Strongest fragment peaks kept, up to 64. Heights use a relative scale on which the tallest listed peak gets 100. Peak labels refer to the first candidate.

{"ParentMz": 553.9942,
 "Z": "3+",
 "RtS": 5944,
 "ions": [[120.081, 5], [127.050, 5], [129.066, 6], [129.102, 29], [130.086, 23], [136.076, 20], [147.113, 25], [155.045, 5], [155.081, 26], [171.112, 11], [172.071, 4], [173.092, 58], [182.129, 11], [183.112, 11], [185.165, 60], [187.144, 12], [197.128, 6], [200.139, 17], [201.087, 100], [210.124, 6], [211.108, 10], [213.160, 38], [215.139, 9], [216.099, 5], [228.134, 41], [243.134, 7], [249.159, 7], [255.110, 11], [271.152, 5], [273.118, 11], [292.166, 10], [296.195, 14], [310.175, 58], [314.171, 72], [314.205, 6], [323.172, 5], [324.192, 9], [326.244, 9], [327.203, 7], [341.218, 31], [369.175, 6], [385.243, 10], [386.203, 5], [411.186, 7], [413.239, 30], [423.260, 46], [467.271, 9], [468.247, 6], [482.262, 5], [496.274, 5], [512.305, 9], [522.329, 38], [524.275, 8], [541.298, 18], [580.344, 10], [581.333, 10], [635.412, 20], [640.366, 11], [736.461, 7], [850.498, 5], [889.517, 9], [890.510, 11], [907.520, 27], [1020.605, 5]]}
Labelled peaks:
| m/z | ion |
|---|---|
| 201.087 | b2 |
| 314.171 | b3 |
| 185.165 | int LV-CO |
| 310.175 | y2 |
| 173.092 | a2 |
| 423.260 | y3 |
| 228.134 | int VQ |
| 522.329 | y4 |
| 213.160 | int LV |
| 341.218 | int LVQ |
| 413.239 | b4 |
| 129.102 | y1-H2O |
| 907.520 | y8 |
| 147.113 | y1 |
| 130.086 | y1-NH3 |
| 136.076 | imm Y |
| 635.412 | y5 |
| 541.298 | b5 |
| 200.139 | int VQ-CO |
| 296.195 | int TIV-H2O |
| 187.144 | int TI-CO |
| 255.110 | int GNT-H2O |
| 171.112 | int IG |
| 640.366 | b6 |
| 273.118 | int GNT |
| 385.243 | a4 |
| 292.166 | y2-H2O |
| 326.244 | int IVL |
| 215.139 | int TI |
| 889.517 | y8-H2O |
| 524.275 | b5-NH3 |
| 327.203 | int VQV |
| 736.461 | y6 |
| 243.134 | int EL |
| 197.128 | int TI-H2O |
| 314.205 | int TIV |
| 386.203 | int IGNT |
| 1020.605 | y9 |
| 850.498 | y7 |
| 216.099 | int NT |
| 172.071 | int GN |
Top candidate: AELVQVIGNTIVLYK - confident
Mods: none
Molecular formula: C77H130N18O22
Monoisotopic mass: 1658.9607 Da
Error: +0.0 ppm
Bond coverage: 13 of 14
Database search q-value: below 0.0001
Taxon: Priestia megaterium
Neutral mass: 1658.961 Da

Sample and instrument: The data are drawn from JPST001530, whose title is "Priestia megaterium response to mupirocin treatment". Taxon: Priestia megaterium NBRC 15308 = ATCC 14581. Peptides were produced with trypsin as the protease. For these measurements the instrument was Q Exactive.